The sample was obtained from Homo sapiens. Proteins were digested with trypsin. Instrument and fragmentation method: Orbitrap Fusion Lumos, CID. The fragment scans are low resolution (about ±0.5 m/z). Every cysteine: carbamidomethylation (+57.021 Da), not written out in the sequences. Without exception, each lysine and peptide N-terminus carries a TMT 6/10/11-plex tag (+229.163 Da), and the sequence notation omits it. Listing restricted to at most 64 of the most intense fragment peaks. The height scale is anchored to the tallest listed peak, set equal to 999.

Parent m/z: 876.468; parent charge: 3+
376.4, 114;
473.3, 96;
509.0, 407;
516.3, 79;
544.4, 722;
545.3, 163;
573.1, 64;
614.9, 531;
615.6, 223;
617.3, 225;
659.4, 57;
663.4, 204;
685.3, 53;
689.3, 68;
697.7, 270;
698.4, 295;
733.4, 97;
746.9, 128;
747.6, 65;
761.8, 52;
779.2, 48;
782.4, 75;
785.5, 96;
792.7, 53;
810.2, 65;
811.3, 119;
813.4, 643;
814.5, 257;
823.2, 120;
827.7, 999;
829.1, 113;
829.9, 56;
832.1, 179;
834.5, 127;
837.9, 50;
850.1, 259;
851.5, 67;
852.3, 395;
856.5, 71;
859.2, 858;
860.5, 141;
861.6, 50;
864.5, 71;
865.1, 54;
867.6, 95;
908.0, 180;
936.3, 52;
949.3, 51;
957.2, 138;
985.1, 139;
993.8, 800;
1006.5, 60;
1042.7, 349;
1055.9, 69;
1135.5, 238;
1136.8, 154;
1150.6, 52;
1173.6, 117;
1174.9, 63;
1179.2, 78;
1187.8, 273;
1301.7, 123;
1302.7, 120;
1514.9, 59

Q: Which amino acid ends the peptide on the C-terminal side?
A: K, lysine.

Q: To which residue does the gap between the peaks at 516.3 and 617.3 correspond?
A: With a residue mass of 101.0, threonine (T) matches the gap of 101.0.

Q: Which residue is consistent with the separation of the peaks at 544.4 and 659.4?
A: gap=115.0; residue=aspartate (D); residue mass=115.0

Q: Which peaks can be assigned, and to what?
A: y1 376.4; y3 544.4; y4 659.4; y5(2+) 509.0; y7(2+) 614.9; y9(2+) 746.9; y10(2+) 782.4; y11(2+) 811.3; y13(2+) 908.0; b3 516.3; b4 617.3; b6 813.4; b10 1135.5; b15(2+) 985.1; b16(2+) 1042.7; y10-H3PO4(2+) 733.4; y11-H3PO4(2+) 761.8; b12-H3PO4 1301.7; b15-H3PO4(2+) 936.3; b16-H3PO4(2+) 993.8; a6 785.5; y12(2+) or y13-H3PO4(2+) 859.2; y15-H3PO4(2+) or y14(2+) 957.2; y3 iso1 545.3; b6 iso1 814.5; b12-H3PO4 iso1 1302.7

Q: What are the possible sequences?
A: ASQTPVPPGAPS[Phospho]PDKDPAK
Match probability: 99%

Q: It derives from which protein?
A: Zinc finger homeobox protein 3 (ZFHX3, Q15911), residues 3398 to 3416.

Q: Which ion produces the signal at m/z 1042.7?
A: At m/z 1042.7: b16(2+), corresponding to the first 16 residues (ASQTPVPPGAPSPDKD), charge 2+.

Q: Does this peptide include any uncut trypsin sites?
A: Missed cleavage count: 1; located after K15.

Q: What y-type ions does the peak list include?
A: y1, y3, y4, y5, y7, y9, y10, y11 and y13.